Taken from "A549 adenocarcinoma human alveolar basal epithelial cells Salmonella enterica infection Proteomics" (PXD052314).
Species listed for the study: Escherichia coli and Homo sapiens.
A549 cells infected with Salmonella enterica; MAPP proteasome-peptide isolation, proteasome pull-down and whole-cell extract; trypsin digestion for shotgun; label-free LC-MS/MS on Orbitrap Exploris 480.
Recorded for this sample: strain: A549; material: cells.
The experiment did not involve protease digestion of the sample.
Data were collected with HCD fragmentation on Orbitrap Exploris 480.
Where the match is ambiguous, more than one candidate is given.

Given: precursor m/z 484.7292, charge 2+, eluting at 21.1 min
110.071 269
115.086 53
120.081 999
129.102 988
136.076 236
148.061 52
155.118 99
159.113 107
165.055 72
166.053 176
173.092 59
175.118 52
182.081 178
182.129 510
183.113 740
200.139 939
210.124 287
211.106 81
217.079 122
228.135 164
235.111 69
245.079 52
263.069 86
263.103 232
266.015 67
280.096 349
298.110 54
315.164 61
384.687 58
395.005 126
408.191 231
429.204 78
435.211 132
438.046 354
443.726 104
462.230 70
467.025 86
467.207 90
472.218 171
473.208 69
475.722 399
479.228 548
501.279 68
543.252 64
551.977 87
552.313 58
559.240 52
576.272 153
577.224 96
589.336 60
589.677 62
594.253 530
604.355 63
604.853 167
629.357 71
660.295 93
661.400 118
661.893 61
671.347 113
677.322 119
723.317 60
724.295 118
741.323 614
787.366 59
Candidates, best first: {"QVFDAKNM(+15.99)": "99%"}
Mods: oxidation on M8 | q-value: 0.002 | Taxon: Homo sapiens | Neutral mass: 967.444 Da | Residues whose order the peaks leave open: Q1-V2
Interpreted peaks:
* 120.08 = imm. F
* 200.14 = a(2)
* 741.32 = y(6)
* 479.23 = y(4)
* 594.25 = y(5)
* 475.72 = precursor-H2O^2+
* 280.10 = y(2)
* 210.12 = b(2)-H2O
* 263.10 = int FD
* 408.19 = y(3)
* 166.05 = y(1)
* 472.22 = b(4)-H2O
* 228.14 = b(2)
* 677.32 = y(6)-CH4SO
* 724.30 = y(6)-NH3
* 671.35 = b(6)-H2O
* 577.22 = y(5)-NH3
* 263.07 = y(2)-NH3
* 211.11 = b(2)-NH3
* 543.25 = b(5)-H2O
* 315.16 = int DAK
* 723.32 = y(6)-H2O